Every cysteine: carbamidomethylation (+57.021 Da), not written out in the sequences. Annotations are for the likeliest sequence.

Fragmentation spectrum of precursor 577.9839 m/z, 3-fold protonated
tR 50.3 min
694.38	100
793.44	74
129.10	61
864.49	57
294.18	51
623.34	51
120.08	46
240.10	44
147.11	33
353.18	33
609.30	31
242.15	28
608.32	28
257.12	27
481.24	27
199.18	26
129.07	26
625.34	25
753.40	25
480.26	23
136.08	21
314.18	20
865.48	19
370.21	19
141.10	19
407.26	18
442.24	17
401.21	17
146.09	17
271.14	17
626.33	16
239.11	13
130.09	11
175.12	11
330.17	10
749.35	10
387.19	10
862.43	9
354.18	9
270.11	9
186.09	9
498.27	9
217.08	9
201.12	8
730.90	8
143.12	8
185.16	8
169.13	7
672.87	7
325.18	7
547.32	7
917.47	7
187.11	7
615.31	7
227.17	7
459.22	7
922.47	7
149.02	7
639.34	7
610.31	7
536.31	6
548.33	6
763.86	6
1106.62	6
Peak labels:
ion	m/z
F immonium	120.08
y1-H2O	129.10
y1-NH3	130.09
y1	147.11
int SE	217.08
b2-H2O	239.11
b2-NH3	240.10
int QL	242.15
b2	257.12
y2	294.18
int K[GG]A	314.18
int SEI	330.17
b3-NH3	353.18
b3	370.21
int VASE	387.19
int ASEI	401.21
y3	407.26
int QK[GG]A	442.24
b4-H2O	480.26
b4-NH3	481.24
b4	498.27
y4	536.31
b5-H2O	608.32
b5-NH3	609.30
y5	623.34
b5	626.33
y11-H2O^2	672.87
y6	694.38
y7	793.44
y8	864.49
b7-NH3	922.47
y9	1106.62
Suggested sequence: QQLQQK[GG]AVASEIFK
Confidence in the match: 99%
Chemical formula: C76H126N22O24; Monoisotopic mass: 1730.9315 Da; Error: -1.0 ppm; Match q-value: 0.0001; Source protein: Unconventional myosin-Ic (Myo1c, Q9WTI7); Position in protein: 869-882; Measured neutral mass: 1730.930 Da

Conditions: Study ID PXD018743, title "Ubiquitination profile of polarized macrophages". Species of origin: Mus musculus. Experimental condition: material: macrophages; treatment: interleukin-4; extract: K-ε-GG ubiquitin remnant peptide enrichment. Digestion protease: trypsin. These are HCD spectra acquired on Q Exactive.